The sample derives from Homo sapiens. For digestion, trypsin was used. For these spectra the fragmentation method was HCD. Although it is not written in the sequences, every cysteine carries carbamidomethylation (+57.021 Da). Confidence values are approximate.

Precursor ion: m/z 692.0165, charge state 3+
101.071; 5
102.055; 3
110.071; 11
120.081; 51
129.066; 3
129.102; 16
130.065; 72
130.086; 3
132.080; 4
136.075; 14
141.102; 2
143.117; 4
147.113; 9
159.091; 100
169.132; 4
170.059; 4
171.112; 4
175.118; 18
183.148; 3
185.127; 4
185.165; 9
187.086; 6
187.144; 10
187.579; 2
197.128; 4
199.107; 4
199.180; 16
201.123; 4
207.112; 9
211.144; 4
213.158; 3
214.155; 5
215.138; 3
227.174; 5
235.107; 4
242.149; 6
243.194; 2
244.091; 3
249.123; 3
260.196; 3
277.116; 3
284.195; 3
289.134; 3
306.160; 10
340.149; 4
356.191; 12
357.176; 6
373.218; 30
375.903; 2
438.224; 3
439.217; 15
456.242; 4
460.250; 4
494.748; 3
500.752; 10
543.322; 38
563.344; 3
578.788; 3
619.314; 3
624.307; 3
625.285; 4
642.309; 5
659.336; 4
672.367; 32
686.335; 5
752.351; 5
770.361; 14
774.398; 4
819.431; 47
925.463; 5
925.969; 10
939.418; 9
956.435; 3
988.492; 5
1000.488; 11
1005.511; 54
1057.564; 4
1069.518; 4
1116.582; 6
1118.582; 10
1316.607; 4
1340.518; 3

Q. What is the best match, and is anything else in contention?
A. QLDVADQWIWFEGLPTR
Confidence in the match: 0.99
Alternatives: -

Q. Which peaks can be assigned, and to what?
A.
m/z 175.118: y1 +R
m/z 373.218: y3 +PT
m/z 543.322: y5 +GL
m/z 672.367: y6 +E
m/z 819.431: y7 +F
m/z 1005.511: y8 +W
m/z 1118.582: y9 +I
m/z 242.149: b2 +QL
m/z 357.176: b3 +D
m/z 456.242: b4 +V
m/z 642.309: b6 +AD
m/z 770.361: b7 +Q
m/z 956.435: b8 +W
m/z 1069.518: b9 +I
m/z 356.191: y3-NH3
m/z 988.492: y8-NH3
m/z 494.748: y8-NH3 2+
m/z 340.149: b3-NH3
m/z 439.217: b4-NH3
m/z 624.307: b6-H2O
m/z 625.285: b6-NH3
m/z 752.351: b7-H2O
m/z 939.418: b8-NH3
m/z 101.071: a1
m/z 214.155: a2
m/z 686.335: precursor-NH3 3+
m/z 143.117: internal VA-CO
m/z 171.112: internal VA
m/z 183.148: internal LP-CO
m/z 199.107: internal PT
m/z 211.144: internal LP
m/z 244.091: internal DQ
m/z 249.123: internal FE-CO
m/z 277.116: internal FE
m/z 102.055: immonium E
m/z 120.081: immonium F
m/z 159.091: immonium W

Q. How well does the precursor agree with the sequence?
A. The calculated m/z is 692.0179, so the error is -2.1 ppm.

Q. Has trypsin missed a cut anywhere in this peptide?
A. None present.

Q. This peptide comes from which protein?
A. TP53-target gene 5 protein (TP53TG5, Q9Y2B4), residues 201 to 217.

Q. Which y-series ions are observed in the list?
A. y1, y3, y5, y6, y7, y8 and y9.